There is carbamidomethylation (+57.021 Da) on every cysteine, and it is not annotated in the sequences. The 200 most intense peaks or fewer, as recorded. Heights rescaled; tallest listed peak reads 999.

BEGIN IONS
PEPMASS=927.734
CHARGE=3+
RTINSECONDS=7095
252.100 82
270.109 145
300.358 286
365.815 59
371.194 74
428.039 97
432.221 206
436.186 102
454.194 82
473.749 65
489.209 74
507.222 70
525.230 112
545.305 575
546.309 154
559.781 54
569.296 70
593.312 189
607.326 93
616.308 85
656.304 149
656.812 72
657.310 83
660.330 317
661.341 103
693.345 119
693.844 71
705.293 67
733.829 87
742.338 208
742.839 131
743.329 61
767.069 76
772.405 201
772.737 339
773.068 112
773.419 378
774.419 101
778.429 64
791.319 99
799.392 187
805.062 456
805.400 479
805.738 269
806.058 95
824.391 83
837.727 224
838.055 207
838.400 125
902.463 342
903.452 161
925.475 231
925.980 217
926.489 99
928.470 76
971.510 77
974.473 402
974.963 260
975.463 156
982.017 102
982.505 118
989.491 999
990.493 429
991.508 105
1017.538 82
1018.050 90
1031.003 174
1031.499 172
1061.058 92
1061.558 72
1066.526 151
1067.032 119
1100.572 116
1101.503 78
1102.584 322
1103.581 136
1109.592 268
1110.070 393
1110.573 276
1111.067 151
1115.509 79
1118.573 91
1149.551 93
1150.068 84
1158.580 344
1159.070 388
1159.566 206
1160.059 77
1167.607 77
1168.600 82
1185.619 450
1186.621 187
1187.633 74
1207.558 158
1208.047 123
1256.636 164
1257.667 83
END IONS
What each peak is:
432.221 → y4
545.305 → y5
660.330 → y6
773.419 → y7
902.463 → y8
989.491 → y9
1102.584 → y10
270.109 → b3
454.194 → b5
525.230 → b6
1185.619 → y11-H3PO4
593.312 → y11-H3PO4(2+)
1256.636 → y12-H3PO4
1115.509 → y20-H3PO4(2+)
1207.558 → y22-H3PO4(2+)
252.100 → b3-H2O
436.186 → b5-H2O
507.222 → b6-H2O
791.319 → b15-H3PO4(2+)
371.194 → internal-LGAE
546.309 → y5 13C
774.419 → y7 13C
990.493 → y9 13C
1103.581 → y10 13C
1186.621 → y11-H3PO4 13C
1187.633 → y11-H3PO4 13C2
Peptide: DGPPSALGS[+79.9663]RES[+79.9663]LAT[+79.9663]LSELDLGAER [85%]
Elemental formula: C106H180N31O50P3; Explained intensity: 36%; Bonds covered: 10 of 24; Protein's organism: Homo sapiens; Order taken from the database: D1-P3, P4-S5, L7-T15, G22-R25

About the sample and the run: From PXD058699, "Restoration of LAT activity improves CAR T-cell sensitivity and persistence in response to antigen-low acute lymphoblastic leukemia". The sample originates from Homo sapiens. Experimental condition: strain: Jurkat (CD22BBz CAR clone) co-incubated with NALM6; material: cells; time: 15 min co-incubation; extract: phosphopeptides (TiO2 and Fe-NTA enrichment); fraction: high pH fraction 11. Enzymatic digestion was performed using trypsin. Mass spectrometer: Q Exactive HF-X. Fragmentation method: HCD.